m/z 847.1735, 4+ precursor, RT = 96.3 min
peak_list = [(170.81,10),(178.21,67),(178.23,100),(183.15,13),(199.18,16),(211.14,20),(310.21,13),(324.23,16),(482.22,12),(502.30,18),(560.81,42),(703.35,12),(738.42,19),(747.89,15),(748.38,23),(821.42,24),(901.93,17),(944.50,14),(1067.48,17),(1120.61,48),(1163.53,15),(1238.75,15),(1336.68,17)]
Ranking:
1. LPLVVEDFVK(gg)DSGAC(cam)FSASEPDAVHVVLDR (fairly high)
PTMs: a diglycine remnant of ubiquitin on K10 and carbamidomethylation on C15
Formula: C149H233N39O49S
Monoisotopic mass: 3384.6660 Da
Error: -0.3 ppm
Bond coverage: 8 of 29
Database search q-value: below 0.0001
Protein match: Glutamine amidotransferase-like class 1 domain-containing protein 1 (GATD1, Q8NB37)
Residues: 165-194
Observed mass: 3384.665 Da
Order taken from the database: L1-P2, V4-C15, S17-A18, S19-E20, P21-V24, H25-V26, V27-R30
Explained peaks:
mz,ion
502.30,y4
738.42,y6
1120.61,y10
560.81,y10++
1336.68,y12
747.89,y14++
821.42,y15++
211.14,b2
324.23,b3
748.38,b13-H2O++
183.15,a2
310.21,int. PLV

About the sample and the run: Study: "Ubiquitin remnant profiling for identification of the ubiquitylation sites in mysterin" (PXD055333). The sample was prepared from Homo sapiens. Recorded for this sample: strain: HEK293T; material: cells; genotype: mysterin RING finger mutant (H4014N) overexpression; extract: K-ε-GG ubiquitin remnant peptide enrichment. Protease for the digest: trypsin. Fragmentation was carried out by HCD, with Orbitrap Fusion Lumos as the instrument.